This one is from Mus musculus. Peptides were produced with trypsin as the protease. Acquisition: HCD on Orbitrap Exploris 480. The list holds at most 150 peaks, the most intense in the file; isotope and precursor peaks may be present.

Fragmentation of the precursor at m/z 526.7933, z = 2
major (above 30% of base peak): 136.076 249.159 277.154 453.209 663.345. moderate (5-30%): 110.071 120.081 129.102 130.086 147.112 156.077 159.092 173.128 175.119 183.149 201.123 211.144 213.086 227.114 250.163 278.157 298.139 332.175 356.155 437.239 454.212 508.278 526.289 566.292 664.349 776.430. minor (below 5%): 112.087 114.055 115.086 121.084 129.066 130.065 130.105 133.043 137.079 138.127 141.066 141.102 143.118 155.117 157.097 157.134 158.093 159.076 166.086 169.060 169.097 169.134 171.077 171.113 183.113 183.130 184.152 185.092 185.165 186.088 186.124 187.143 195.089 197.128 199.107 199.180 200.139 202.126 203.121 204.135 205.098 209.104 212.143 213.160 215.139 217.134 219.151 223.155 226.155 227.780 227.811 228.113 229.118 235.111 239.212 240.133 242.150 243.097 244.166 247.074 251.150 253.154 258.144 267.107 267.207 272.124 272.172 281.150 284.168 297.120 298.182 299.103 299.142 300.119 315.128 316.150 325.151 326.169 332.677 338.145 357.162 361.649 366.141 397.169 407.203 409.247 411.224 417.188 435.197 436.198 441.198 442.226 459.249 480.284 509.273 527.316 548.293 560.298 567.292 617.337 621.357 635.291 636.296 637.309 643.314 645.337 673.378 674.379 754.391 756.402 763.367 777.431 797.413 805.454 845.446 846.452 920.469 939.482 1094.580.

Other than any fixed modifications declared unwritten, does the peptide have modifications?
The answer is no.

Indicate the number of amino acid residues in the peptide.
Peptide length = 8 residues.

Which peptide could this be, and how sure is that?
IYIPLDYR
Estimated confidence: confident, 99%
Not ruled out: n/a

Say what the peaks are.
453.209 is y3; 249.159 is a2; 277.154 is b2; 136.076 is imm(Y); 663.345 is y5; 183.149 is IP-CO internal; 211.144 is IP internal; 454.212 is y3 M+1; 250.163 is a2 M+1; 201.123 is LD-CO internal; 566.292 is y4; 175.119 is y1; 664.349 is y5 M+1; 278.157 is b2 M+1; 332.175 is y5 2+; 776.430 is y6; 435.197 is y3-H2O; 229.118 is LD internal; 645.337 is y5-H2O; 567.292 is y4 M+1; 137.079 is imm(Y) M+1; 777.431 is y6 M+1; 326.169 is PLD internal; 332.677 is y5 2+ M+1; 202.126 is LD-CO internal M+1; 112.087 is imm(R-NH3); 158.093 is y1-NH3; 436.198 is y3-H2O M+1; 184.152 is IP-CO internal M+1

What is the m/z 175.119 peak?
It is y1 at m/z 175.119: the last residue (R), charge 1+.

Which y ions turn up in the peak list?
y1, y3, y4, y5 and y6.

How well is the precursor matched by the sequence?
The mass error is +1.7 ppm, as the calculated m/z is 526.7924.

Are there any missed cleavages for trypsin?
None present.